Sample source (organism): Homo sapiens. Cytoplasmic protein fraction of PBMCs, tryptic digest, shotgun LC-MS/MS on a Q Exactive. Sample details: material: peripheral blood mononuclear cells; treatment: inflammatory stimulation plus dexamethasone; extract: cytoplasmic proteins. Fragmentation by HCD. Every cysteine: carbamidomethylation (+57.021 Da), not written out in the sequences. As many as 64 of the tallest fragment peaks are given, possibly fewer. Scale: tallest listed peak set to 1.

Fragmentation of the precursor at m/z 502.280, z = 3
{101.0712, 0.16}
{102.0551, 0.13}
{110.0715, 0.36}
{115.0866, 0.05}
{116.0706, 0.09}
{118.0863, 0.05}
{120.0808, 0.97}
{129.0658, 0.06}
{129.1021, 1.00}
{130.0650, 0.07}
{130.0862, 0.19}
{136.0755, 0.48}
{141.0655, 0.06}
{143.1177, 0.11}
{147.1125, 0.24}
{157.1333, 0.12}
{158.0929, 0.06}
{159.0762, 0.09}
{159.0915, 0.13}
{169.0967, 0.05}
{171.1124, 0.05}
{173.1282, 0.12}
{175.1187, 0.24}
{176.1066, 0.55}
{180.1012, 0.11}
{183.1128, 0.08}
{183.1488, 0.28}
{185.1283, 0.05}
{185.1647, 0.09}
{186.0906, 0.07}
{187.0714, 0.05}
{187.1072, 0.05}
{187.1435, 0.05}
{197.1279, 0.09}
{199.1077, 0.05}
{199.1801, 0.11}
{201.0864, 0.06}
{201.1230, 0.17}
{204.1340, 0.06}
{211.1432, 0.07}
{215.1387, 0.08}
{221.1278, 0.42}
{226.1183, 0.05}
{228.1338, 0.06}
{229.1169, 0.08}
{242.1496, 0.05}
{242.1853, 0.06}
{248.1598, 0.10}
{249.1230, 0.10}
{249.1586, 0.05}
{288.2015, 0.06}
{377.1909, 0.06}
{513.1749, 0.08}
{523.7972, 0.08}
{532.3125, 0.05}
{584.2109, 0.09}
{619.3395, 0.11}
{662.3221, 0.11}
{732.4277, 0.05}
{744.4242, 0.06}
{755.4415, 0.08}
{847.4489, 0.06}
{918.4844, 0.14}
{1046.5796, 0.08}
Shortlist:
1) FTPIKADISGNITK	good
Molecular formula: C68H113N17O21 | Theoretical neutral mass: 1503.8297 Da | Matched intensity: 41% | Cleavages seen: 9 of 13 | Organism: Homo sapiens | Order not fixed by the main ion series: F1-T2, P3-I4, G10-I12
Labelled peaks: 147.11: y1; 248.16: y2; 532.31: y5; 619.34: y6; 732.43: y7; 847.45: y8; 918.48: y9; 1046.58: y10; 523.80: y10++; 249.12: b2; 129.10: y1-H2O; 130.09: y1-NH3; 116.07: y2-NH3++; 221.13: a2; 120.08: Imm-F